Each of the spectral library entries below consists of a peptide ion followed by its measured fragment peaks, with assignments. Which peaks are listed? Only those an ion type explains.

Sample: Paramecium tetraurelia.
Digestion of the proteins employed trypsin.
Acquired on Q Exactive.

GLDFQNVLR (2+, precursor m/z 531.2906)
mz=101.072 h=4 annotation=imm. Q
mz=120.082 h=23 annotation=imm. F
mz=143.119 h=100 annotation=a2
mz=171.114 h=35 annotation=b2
mz=175.120 h=24 annotation=y1
mz=235.109 h=20 annotation=int DF-CO
mz=243.110 h=3 annotation=int QN
mz=263.103 h=4 annotation=int DF
mz=271.177 h=5 annotation=y2-NH3
mz=276.135 h=3 annotation=int FQ
mz=286.141 h=22 annotation=b3
mz=288.202 h=15 annotation=y2
mz=387.271 h=7 annotation=y3
mz=391.158 h=2 annotation=int DFQ
mz=484.288 h=4 annotation=y4-NH3
mz=501.315 h=36 annotation=y4
mz=505.204 h=4 annotation=int DFQN
mz=612.346 h=12 annotation=y5-NH3
mz=629.373 h=49 annotation=y5
mz=776.441 h=56 annotation=y6
mz=873.453 h=3 annotation=y7-H2O
mz=874.449 h=8 annotation=y7-NH3
mz=891.469 h=95 annotation=y7
Certainty: 0.99

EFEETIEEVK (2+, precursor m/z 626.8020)
mz=102.056 h=69 annotation=a1
mz=120.082 h=62 annotation=imm. F
mz=129.102 h=72 annotation=y1-H2O
mz=147.114 h=47 annotation=y1
mz=215.140 h=9 annotation=int TI
mz=243.134 h=9 annotation=int IE
mz=246.181 h=38 annotation=y2
mz=249.121 h=100 annotation=a2
mz=277.120 h=21 annotation=b2
mz=357.212 h=23 annotation=y3-H2O
mz=372.176 h=17 annotation=int IEE
mz=375.224 h=31 annotation=y3
mz=388.151 h=25 annotation=b3-H2O
mz=473.226 h=21 annotation=int EETI
mz=486.257 h=16 annotation=y4-H2O
mz=504.267 h=65 annotation=y4
mz=517.197 h=5 annotation=b4-H2O
mz=617.346 h=40 annotation=y5
mz=718.400 h=81 annotation=y6
mz=829.427 h=27 annotation=y7-H2O
mz=847.442 h=69 annotation=y7
mz=958.467 h=20 annotation=y8-H2O
mz=976.484 h=63 annotation=y8
Certainty: 0.99

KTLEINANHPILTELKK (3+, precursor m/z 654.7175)
mz=110.073 h=25 annotation=imm. H
mz=129.103 h=100 annotation=y1-H2O
mz=147.113 h=17 annotation=y1
mz=275.208 h=8 annotation=y2
mz=344.182 h=6 annotation=int TLE
mz=511.276 h=3 annotation=b9++
mz=618.384 h=3 annotation=y5
mz=649.043 h=7 annotation=prec-NH3+++
mz=680.878 h=2 annotation=y12-NH3++
mz=689.397 h=3 annotation=y12++
mz=731.470 h=4 annotation=y6
mz=745.942 h=5 annotation=y13++
mz=779.422 h=3 annotation=b14-NH3++
mz=844.555 h=4 annotation=y7
mz=866.990 h=15 annotation=y15++
mz=884.477 h=11 annotation=b8
mz=917.520 h=16 annotation=y16++
mz=941.601 h=29 annotation=y8
mz=993.550 h=2 annotation=a9
mz=1004.532 h=3 annotation=b9-NH3
mz=1021.539 h=10 annotation=b9
Certainty: 0.99

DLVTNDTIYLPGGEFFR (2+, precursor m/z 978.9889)
mz=175.119 h=2 annotation=y1
mz=201.124 h=21 annotation=a2
mz=229.120 h=21 annotation=b2
mz=328.186 h=4 annotation=b3
mz=331.125 h=4 annotation=int TND
mz=469.254 h=4 annotation=y3
mz=792.376 h=5 annotation=y7-NH3
mz=809.390 h=100 annotation=y7
mz=922.476 h=25 annotation=y8
mz=1085.545 h=62 annotation=y9
mz=1198.631 h=10 annotation=y10
mz=1299.667 h=10 annotation=y11
mz=1414.679 h=5 annotation=y12
Certainty: 0.99